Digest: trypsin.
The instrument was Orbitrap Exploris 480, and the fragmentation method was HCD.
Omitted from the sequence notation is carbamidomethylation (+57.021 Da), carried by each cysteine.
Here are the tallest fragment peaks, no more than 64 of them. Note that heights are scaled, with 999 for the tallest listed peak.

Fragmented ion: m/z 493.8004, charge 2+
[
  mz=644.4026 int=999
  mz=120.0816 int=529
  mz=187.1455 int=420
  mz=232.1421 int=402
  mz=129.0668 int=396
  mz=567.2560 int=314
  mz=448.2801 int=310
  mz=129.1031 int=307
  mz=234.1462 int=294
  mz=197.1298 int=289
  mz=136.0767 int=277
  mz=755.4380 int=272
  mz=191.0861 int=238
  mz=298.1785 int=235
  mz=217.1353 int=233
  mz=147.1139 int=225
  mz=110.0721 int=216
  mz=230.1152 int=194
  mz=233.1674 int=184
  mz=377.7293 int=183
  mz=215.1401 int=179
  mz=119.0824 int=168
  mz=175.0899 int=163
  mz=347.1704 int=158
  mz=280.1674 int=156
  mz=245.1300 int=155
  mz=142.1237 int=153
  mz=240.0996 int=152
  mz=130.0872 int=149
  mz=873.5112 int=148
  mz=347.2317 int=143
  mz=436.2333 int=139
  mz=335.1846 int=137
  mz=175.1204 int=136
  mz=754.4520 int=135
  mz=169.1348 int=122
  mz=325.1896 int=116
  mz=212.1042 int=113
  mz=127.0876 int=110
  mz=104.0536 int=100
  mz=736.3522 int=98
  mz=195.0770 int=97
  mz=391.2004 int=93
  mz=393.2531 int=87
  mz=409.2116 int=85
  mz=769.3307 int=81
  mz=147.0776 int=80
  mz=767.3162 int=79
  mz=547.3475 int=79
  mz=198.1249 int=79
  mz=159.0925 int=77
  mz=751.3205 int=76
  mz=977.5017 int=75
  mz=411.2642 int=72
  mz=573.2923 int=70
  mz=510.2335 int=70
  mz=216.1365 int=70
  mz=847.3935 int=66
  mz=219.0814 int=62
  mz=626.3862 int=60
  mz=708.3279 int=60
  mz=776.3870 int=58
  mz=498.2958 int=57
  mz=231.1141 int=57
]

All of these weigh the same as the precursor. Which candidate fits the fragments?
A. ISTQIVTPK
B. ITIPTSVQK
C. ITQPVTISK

C. For the b and y ions, the match counts are 2 for A, 3 for B and 8 for C.

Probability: 0.99
Matched peaks: {"y1-H2O": 129.1031, "y1-NH3": 130.0872, "y1": 147.1139, "a2": 187.1455, "b2-H2O": 197.1298, "b2": 215.1401, "y2-H2O": 216.1365, "y2": 234.1462, "internal PVT-H2O": 280.1674, "internal PVT": 298.1785, "b3-H2O": 325.1896, "y3": 347.2317, "y7-H2O 2+": 377.7293, "internal PVTI": 411.2642, "y4": 448.2801, "internal PVTIS": 498.2958, "y5": 547.3475, "y6-H2O": 626.3862, "y6": 644.4026, "y7-H2O": 754.4520, "y7-NH3": 755.4380, "y8": 873.5112}